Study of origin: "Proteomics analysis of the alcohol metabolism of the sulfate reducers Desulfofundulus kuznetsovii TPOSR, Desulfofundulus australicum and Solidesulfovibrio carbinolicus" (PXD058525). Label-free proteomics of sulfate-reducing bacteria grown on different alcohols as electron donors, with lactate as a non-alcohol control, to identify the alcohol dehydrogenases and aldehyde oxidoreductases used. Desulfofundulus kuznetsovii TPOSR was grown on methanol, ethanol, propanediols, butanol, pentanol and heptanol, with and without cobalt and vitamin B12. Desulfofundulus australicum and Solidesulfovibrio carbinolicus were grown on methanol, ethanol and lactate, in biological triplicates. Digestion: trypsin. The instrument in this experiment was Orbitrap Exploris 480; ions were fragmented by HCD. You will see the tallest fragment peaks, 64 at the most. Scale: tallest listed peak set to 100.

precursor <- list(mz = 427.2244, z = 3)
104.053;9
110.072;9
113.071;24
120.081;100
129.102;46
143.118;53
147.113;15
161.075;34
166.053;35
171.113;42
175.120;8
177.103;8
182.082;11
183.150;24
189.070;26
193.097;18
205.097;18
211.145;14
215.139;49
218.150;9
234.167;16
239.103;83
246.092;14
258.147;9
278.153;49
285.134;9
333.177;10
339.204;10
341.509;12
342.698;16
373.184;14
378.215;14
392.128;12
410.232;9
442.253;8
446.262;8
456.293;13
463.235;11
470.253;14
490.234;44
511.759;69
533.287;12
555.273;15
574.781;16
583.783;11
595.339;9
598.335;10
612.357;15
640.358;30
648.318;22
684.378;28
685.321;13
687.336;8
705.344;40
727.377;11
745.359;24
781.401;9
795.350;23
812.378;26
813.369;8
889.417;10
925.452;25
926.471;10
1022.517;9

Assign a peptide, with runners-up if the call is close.
LGSPLQGHPDMK [fairly confident]

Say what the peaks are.
imm M (104.05), imm H (110.07), y1-H2O (129.10), a2 (143.12), y1 (147.11), b2 (171.11), b3 (258.15), y2 (278.15), int(PLQ) (339.20), y9^3+ (341.51), y8^2+ (463.24), y4 (490.23), y9^2+ (511.76), int(PLQGH) (533.29), y10^2+ (555.27), y11-H2O^2+ (574.78), y11^2+ (583.78), y7-NH3 (795.35), y7 (812.38), y8 (925.45), y9 (1022.52)